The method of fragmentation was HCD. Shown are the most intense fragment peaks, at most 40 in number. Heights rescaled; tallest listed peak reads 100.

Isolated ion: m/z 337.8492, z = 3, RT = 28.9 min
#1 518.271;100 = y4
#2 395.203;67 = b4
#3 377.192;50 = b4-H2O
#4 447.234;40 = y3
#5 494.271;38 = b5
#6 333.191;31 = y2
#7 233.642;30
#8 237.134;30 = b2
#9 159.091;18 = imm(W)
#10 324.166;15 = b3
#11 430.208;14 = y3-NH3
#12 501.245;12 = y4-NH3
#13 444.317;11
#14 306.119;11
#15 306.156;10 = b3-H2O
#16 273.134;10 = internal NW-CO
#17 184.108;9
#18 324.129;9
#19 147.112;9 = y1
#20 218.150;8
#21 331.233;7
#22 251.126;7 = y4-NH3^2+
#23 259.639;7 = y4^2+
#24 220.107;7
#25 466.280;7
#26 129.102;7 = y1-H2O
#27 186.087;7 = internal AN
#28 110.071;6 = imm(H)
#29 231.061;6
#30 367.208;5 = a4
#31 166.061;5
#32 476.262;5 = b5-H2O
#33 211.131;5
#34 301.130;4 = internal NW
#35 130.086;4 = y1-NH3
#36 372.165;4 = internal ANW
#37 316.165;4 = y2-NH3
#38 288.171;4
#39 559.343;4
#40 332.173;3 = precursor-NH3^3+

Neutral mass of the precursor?
1010.526 Da [(m/z − 1.00728) × 3].

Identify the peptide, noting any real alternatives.
VHSAVANWK
Confidence in the match: firm